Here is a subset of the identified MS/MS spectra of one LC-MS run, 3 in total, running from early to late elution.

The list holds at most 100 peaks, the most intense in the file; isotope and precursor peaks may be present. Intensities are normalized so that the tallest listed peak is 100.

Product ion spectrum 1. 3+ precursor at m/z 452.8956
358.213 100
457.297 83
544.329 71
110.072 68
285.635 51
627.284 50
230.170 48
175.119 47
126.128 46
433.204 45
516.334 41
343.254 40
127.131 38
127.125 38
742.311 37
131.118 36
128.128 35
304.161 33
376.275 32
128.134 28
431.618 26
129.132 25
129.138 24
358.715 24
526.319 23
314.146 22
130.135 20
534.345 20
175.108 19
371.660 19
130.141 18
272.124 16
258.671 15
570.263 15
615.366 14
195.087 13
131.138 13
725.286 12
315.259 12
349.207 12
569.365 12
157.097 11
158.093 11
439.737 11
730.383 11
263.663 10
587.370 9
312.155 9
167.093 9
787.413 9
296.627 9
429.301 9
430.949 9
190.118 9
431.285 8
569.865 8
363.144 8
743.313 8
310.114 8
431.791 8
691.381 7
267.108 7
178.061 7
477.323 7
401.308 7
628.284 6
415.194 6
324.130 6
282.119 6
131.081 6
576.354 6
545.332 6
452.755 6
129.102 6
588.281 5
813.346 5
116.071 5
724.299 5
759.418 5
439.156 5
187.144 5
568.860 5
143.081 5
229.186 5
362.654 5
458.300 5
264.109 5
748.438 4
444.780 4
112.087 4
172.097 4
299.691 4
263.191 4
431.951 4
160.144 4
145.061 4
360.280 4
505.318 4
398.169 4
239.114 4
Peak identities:
- 110.072: H immonium
- 112.087: R-NH3 immonium
- 126.128: reporter
- 127.125: reporter
- 127.131: reporter
- 128.128: reporter
- 128.134: reporter
- 129.132: reporter
- 129.138: reporter
- 130.135: reporter
- 130.141: reporter
- 131.138: reporter
- 158.093: y1-NH3
- 167.093: int. GH-CO
- 175.119: y1
- 195.087: int. GH
- 230.170: whole tag
- 239.114: int. HE-CO
- 267.108: int. HE
- 285.635: y4^2+
- 304.161: y2
- 310.114: int. N[Deamidated]GH
- 314.146: y5^2+
- 315.259: a1
- 324.130: int. GHE
- 343.254: b1
- 362.654: y6-H2O^2+
- 363.144: y6-NH3^2+
- 371.660: y6^2+
- 398.169: y7-H2O^2+
- 415.194: y3-H2O
- 429.301: a2
- 433.204: y3
- 439.156: int. N[Deamidated]GHE
- 457.297: b2
- 458.300: b2 isotope
- 516.334: a3
- 526.319: b3-H2O
- 544.329: b3
- 545.332: b3 isotope
- 570.263: y4
- 587.370: a4
- 615.366: b4
- 627.284: y5
- 628.284: y5 isotope
- 724.299: y6-H2O
- 725.286: y6-NH3
- 742.311: y6
- 743.313: y6 isotope
- 759.418: a6
- 787.413: b6
- 813.346: y7
Possible peptides:
  [TMT6plex]-LNSAN[Deamidated]GHEER [firm]
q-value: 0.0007

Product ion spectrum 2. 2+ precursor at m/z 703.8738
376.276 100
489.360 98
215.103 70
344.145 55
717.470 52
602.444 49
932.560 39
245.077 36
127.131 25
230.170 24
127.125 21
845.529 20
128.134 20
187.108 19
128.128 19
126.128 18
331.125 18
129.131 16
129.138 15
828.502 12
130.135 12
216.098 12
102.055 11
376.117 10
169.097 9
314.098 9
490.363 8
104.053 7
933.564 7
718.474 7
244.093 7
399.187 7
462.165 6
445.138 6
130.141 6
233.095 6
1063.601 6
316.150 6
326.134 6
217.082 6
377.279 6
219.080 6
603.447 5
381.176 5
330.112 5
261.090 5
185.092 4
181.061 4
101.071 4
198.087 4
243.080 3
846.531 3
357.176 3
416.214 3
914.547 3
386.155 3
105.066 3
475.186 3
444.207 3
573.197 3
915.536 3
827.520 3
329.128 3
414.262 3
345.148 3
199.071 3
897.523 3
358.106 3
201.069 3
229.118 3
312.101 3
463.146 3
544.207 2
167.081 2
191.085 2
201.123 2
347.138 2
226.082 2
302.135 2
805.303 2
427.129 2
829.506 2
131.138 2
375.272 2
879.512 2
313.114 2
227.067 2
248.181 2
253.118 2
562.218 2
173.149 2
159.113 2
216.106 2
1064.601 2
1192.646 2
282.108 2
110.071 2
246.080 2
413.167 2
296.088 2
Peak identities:
- 101.071: Q immonium
- 102.055: E immonium
- 104.053: M immonium
- 126.128: reporter
- 127.125: reporter
- 127.131: reporter
- 128.128: reporter
- 128.134: reporter
- 129.131: reporter
- 129.138: reporter
- 130.135: reporter
- 130.141: reporter
- 131.138: reporter
- 187.108: a2
- 191.085: int. MS-CO
- 198.087: int. SQ-H2O
- 201.069: int. MS-H2O
- 201.123: int. DI-CO
- 215.103: b2
- 216.098: int. SQ
- 216.106: b2 isotope
- 217.082: int. DE-CO
- 219.080: int. MS
- 227.067: int. DE-H2O
- 229.118: int. DI
- 230.170: whole tag
- 233.095: int. EM-CO
- 243.080: int. EM-H2O
- 244.093: int. QD
- 245.077: int. DE
- 246.080: int. DE isotope
- 261.090: int. EM
- 313.114: int. SQD-H2O
- 316.150: a3
- 326.134: b3-H2O
- 329.128: int. MSQ-H2O
- 331.125: int. SQD
- 344.145: b3
- 345.148: b3 isotope
- 347.138: int. MSQ
- 357.176: int. QDI
- 358.106: int. DEM-H2O
- 376.117: int. DEM
- 376.276: y1
- 377.279: y1 isotope
- 414.262: y5-H2O^2+
- 444.207: int. SQDI
- 462.165: int. MSQD
- 463.146: int. DEMS
- 475.186: b4
- 489.360: y2
- 490.363: y2 isotope
- 544.207: b5-H2O
- 562.218: b5
- 602.444: y3
- 603.447: y3 isotope
- 717.470: y4
- 718.474: y4 isotope
- 805.303: b7
- 827.520: y5-H2O
- 828.502: y5-NH3
- 829.506: y5-NH3 isotope
- 845.529: y5
- 846.531: y5 isotope
- 914.547: y6-H2O
- 915.536: y6-NH3
- 932.560: y6
- 933.564: y6 isotope
- 1063.601: y7
- 1064.601: y7 isotope
- 1192.646: y8
Possible peptides:
  VDEMSQDIIK[TMT6plex] [firm]
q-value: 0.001

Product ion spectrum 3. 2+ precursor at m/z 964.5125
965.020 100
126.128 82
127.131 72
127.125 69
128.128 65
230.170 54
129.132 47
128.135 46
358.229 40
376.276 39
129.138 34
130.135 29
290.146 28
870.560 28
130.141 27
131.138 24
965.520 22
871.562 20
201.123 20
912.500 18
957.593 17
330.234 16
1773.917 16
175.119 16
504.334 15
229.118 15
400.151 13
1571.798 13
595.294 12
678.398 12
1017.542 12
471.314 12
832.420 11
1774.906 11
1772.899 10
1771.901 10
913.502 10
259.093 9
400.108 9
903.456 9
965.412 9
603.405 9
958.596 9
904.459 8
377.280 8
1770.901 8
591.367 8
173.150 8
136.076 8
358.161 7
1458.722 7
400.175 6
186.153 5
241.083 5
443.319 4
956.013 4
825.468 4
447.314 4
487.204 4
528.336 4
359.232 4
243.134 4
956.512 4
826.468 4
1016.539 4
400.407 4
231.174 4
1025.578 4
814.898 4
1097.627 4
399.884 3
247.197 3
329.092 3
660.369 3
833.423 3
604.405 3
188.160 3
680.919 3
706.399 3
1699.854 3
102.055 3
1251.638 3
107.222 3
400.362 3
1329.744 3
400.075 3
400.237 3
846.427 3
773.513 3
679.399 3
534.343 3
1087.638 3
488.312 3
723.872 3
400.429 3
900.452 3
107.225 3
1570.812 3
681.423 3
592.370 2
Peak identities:
- 126.128: reporter
- 127.125: reporter
- 127.131: reporter
- 128.128: reporter
- 128.135: reporter
- 129.132: reporter
- 129.138: reporter
- 130.135: reporter
- 130.141: reporter
- 131.138: reporter
- 230.170: whole tag
- 231.174: whole tag isotope
- 330.234: a1
- 358.229: b1
- 359.232: b1 isotope
- 376.276: y1
- 377.280: y1 isotope
- 443.319: a2
- 447.314: y2
- 471.314: b2
- 528.336: b3
- 534.343: y3
- 591.367: y4
- 592.370: y4 isotope
- 678.398: y5
- 679.399: y5 isotope
- 825.468: y6
- 826.468: y6 isotope
- 832.420: b6
- 833.423: b6 isotope
- 903.456: b7
- 904.459: b7 isotope
- 912.500: y7
- 913.502: y7 isotope
- 956.013: precursor-NH3^2+
- 956.512: precursor-NH3^2+ isotope
- 1016.539: b8
- 1025.578: y8
- 1570.812: y14
Possible peptides:
  [TMT6plex]-QLGC[Carbamidomethyl]GSAISFSGSAK[TMT6plex] [good]
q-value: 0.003; Protein: Scavenger receptor cysteine-rich type 1 protein M130 (Cd163, A0A0G2JVY2)

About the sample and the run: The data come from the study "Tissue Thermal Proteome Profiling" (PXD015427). The material is from Rattus norvegicus. Thermal proteome profiling is applied to tissues from animals dosed with the histone deacetylase inhibitor panobinostat, and to whole blood, to map proteome-wide thermal stability and organ-specific target and off-target engagement. Samples heated across a temperature range are multiplexed with TMT10 labels, so each run holds several temperature points. Heated tissue or blood lysates processed with modified SP3, trypsin digestion, TMT10 labelling; shotgun LC-MS/MS on Q Exactive and Orbitrap Fusion Lumos. The protease here was trypsin. Fragmentation by HCD.